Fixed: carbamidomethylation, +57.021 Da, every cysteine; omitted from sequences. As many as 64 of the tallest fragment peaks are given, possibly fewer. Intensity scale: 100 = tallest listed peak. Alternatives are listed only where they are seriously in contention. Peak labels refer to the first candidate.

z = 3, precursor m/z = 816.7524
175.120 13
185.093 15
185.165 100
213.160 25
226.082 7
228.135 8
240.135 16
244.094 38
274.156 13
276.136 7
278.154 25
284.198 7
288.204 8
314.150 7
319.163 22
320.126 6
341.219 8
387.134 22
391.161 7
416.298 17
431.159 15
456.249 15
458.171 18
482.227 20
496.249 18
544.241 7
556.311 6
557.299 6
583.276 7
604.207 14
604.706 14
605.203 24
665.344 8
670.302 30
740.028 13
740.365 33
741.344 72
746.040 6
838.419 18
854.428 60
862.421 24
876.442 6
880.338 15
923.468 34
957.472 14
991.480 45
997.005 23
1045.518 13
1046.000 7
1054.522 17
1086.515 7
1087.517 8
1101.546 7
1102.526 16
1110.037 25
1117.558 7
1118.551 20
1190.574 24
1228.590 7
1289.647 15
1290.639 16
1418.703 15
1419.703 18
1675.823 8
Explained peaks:
mz,ion
185.165,a2
213.160,b2
228.135,int VQ
244.094,int QD
319.163,y3
320.126,int DFG
341.219,b3
391.161,int QDF
456.249,b4
482.227,y4
496.249,y9++
583.276,y5
665.344,b12++
670.302,y6
741.344,y7
746.040,y20+++
838.419,y15++
854.428,y8
923.468,y17++
991.480,y9
997.005,y18++
1045.518,y19-H2O++
1046.000,y19-NH3++
1054.522,y19++
1101.546,y10-H2O
1102.526,y10-NH3
1110.037,y20-NH3++
1118.551,y20++
1190.574,y11
1289.647,y12
1418.703,y13
1419.703,y13 13C
1675.823,y15
Plausible peptides:
* LVQDFGLEKEVAQHLASTYGDK | firm
Elemental formula: C109H170N28O36; Monoisotopic mass: 2447.2333 Da; Precursor error: +0.9 ppm; Intensity explained: 65%; Backbone bonds with an ion: 16 of 21; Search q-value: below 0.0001; Protein match: Glycerol-3-phosphate dehydrogenase (DPMN_189351, A0A9D4DUQ8); Protein positions: 484-505; Species: Dreissena polymorpha; Stretches of unproven order: L1-V2, G6-L7, E8-K9, G20-K22

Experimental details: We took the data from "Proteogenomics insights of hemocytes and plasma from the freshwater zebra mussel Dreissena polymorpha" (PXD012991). The sample comes from Dreissena polymorpha. The digesting enzyme was trypsin. Instrument = Q Exactive.